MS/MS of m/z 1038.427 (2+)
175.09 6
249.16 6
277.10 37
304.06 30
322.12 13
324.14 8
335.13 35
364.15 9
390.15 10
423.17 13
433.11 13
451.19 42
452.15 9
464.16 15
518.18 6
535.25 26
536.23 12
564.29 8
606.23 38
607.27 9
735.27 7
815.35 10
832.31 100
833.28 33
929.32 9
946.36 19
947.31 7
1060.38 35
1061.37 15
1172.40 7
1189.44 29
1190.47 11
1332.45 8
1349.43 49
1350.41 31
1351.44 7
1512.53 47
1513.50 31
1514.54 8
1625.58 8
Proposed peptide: SSFEIYC[+57.0215]ENNPEAAEC[+57.0215]R
Confidence: near certain, 99%
Alternatives: none
PTMs: carbamidomethylation on C7 and carbamidomethylation on C16; Explained intensity: 87%; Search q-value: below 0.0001; Protein: CP12 domain-containing protein (Tery_3389, Q10Z34); Protein positions: 55-71; Protein's organism: Trichodesmium erythraeum; Measured neutral mass: 2074.839 Da; Order taken from the database: S1-F3, C16-R17
Annotation: 335.13 y2 | 464.16 y3 | 535.25 y4 | 606.23 y5 | 735.27 y6 | 832.31 y7 | 946.36 y8 | 1060.38 y9 | 1189.44 y10 | 1349.43 y11 | 1512.53 y12 | 1625.58 y13 | 322.12 b3 | 451.19 b4 | 564.29 b5 | 518.18 y4-NH3 | 815.35 y7-NH3 | 929.32 y8-NH3 | 1172.40 y10-NH3 | 1332.45 y11-NH3 | 304.06 b3-H2O | 433.11 b4-H2O | 423.17 a4 | 452.15 b4 isotope | 607.27 y5 isotope | 833.28 y7 isotope | 947.31 y8 isotope | 1061.37 y9 isotope | 1190.47 y10 isotope | 1350.41 y11 isotope | 1513.50 y12 isotope

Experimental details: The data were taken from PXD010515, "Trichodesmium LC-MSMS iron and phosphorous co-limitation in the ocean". This one is from Trichodesmium erythraeum IMS101. Recorded for this sample: strain: IMS101. The proteins were cleaved with trypsin. The mass spectrometer used for acquisition was Orbitrap Fusion. Fragment masses are of low resolution, good to about 0.5 m/z.